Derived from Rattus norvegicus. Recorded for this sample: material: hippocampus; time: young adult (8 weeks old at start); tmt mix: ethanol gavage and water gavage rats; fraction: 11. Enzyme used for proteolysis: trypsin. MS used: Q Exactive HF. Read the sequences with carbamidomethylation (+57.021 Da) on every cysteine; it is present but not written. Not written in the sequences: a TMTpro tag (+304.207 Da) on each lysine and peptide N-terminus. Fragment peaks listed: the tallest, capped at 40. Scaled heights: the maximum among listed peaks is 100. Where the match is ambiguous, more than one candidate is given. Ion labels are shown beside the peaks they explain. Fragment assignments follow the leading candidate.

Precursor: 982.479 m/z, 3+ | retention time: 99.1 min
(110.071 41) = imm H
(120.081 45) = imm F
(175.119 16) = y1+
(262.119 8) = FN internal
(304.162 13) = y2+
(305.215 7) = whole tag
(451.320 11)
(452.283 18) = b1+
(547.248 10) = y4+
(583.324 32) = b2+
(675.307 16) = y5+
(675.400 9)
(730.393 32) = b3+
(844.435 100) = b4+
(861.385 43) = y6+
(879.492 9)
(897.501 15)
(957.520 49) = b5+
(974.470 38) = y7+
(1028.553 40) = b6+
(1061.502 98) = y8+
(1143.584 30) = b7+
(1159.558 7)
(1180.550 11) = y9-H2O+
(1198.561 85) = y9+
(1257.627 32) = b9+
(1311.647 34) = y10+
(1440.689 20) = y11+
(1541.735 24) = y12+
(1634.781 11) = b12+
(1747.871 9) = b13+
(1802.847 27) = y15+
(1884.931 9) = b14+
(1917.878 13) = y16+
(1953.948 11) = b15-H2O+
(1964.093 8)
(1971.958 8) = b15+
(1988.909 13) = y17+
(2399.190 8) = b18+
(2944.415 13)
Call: FMFNIADGGFTELHSLWQNEER
Est. probability: 0.99
PTMs: only the fixed ones | Elemental formula: C127[13C]7H194N32[15N]2O39S | Theoretical neutral mass: 2944.4139 Da | Matched intensity: 93% | Bonds covered: 19 of 21 | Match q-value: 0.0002 | Residues the ladder does not order: N19-E20